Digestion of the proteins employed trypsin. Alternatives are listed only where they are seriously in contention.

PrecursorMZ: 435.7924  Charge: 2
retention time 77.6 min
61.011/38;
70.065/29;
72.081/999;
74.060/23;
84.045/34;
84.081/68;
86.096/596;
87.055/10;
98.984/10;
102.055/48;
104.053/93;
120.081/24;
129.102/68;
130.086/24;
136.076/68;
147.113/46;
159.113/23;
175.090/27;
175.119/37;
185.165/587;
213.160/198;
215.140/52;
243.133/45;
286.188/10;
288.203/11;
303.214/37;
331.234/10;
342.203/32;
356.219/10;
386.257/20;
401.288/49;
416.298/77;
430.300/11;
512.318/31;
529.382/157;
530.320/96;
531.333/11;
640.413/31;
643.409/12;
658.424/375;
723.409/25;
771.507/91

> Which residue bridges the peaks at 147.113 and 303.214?
The gap equals 156.101 and corresponds to arginine (R), which has a residue mass of 156.101.

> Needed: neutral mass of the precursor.
The calculation (m/z − 1.00728) × 2 returns 869.570 Da.

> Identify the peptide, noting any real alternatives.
{"VLEILRK": 0.99}

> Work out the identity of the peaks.
72.081 V immonium, 84.045 E-18 immonium, 84.081 K-17 immonium, 86.096 L/I immonium, 102.055 E immonium, 129.102 y1-18, 130.086 y1-17, 147.113 y1, 185.165 a2, 213.160 b2, 215.140 internal LE-28, 243.133 internal LE, 286.188 y2-17, 303.214 y2, 342.203 b3, 356.219 internal LEI, 386.257 y6^2, 416.298 y3, 512.318 internal EILR, 529.382 y4, 640.413 y5-18, 658.424 y5, 771.507 y6

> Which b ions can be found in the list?
b2 and b3.

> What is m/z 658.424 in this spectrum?
m/z 658.424 = y5; the last 5 residues (EILRK), charge 1+.